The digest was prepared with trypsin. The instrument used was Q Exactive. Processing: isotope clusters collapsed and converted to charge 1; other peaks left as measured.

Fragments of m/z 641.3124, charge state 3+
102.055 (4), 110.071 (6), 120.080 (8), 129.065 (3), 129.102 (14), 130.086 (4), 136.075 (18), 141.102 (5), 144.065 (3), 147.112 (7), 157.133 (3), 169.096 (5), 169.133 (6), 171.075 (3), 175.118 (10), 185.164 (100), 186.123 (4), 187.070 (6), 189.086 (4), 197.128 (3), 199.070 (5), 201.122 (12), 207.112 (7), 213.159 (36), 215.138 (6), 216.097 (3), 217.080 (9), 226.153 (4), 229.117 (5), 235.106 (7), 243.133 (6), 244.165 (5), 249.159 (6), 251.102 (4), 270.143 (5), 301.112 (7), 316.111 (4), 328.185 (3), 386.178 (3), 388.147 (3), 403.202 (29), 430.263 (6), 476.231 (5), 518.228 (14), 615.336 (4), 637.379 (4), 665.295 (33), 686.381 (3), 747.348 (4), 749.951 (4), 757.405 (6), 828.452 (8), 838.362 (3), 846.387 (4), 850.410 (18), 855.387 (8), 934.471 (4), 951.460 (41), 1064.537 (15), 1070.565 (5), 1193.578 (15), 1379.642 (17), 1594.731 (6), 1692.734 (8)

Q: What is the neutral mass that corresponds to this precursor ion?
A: 1920.915 Da, i.e. (m/z − 1.00728) × 3.

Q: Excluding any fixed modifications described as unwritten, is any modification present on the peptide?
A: Yes; carbamidomethylation on K11.

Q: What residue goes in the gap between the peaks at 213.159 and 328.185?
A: The two peaks differ by 115.026; this matches aspartate (D), residue mass 115.027.

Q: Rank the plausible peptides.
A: VLDTNGEEITK[Carbamidomethyl]FDNNR (prob. 0.90)

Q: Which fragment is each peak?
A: 185.164: a2; 951.460: y7; 213.159: b2; 665.295: y5; 403.202: y3; 850.410: y6; 1379.642: y11; 1064.537: y8; 1193.578: y9; 518.228: y4; 201.122: internal LD-CO; 175.118: y1; 217.080: internal DT; 120.080: Imm-F; 1692.734: y14-NH3; 855.387: y14^2+; 301.112: internal NGE; 187.070: internal GE; 1594.731: y13; 243.133: internal EI; 215.138: internal IT; 199.070: internal DT-H2O; 229.117: internal LD; 476.231: y7^2+; 316.111: internal GEE; 189.086: internal DT-CO; 251.102: y4-NH3^2+; 747.348: y12^2+; 102.055: Imm-E; 846.387: y14-H2O^2+; 216.097: internal TN; 328.185: b3; 197.128: internal IT-H2O; 386.178: y3-NH3; 388.147: internal DTNG